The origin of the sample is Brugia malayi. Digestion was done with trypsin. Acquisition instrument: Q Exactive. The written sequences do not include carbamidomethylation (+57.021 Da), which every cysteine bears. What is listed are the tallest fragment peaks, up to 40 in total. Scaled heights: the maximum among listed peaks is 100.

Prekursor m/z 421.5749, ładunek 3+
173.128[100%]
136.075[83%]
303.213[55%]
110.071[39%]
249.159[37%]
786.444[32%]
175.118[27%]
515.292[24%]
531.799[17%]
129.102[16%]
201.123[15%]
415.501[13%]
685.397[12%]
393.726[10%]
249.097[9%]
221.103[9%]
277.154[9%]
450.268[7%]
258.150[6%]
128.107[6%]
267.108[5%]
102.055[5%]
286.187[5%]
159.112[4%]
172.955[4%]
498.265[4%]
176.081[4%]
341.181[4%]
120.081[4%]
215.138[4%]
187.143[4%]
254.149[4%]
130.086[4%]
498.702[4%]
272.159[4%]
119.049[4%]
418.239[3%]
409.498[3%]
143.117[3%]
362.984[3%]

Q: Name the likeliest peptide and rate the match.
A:
- SLYITGIPDKR	0.99

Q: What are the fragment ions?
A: imm. Y at 136.075, a2 at 173.128, y1 at 175.118, internal-IT-CO at 187.143, b2 at 201.123, internal-IT at 215.138, internal-LY-CO at 249.159, internal-ITG-H2O at 254.149, y4^2 at 258.150, internal-ITG at 272.159, internal-LY at 277.154, y2-NH3 at 286.187, y2 at 303.213, internal-PDK at 341.181, y7^2 at 393.726, y3 at 418.239, y8^2 at 450.268, y4-NH3 at 498.265, y4 at 515.292, y9^2 at 531.799, y6 at 685.397, y7 at 786.444

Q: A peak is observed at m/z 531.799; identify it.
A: Ion y9^2 is the peak at m/z 531.799: the last 9 residues (YITGIPDKR), charge 2+.

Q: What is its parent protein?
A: Galectin (Bma-lec-3, A0A4E9FEV9), residues 167 to 177.

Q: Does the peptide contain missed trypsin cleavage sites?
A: missed=1; after K10.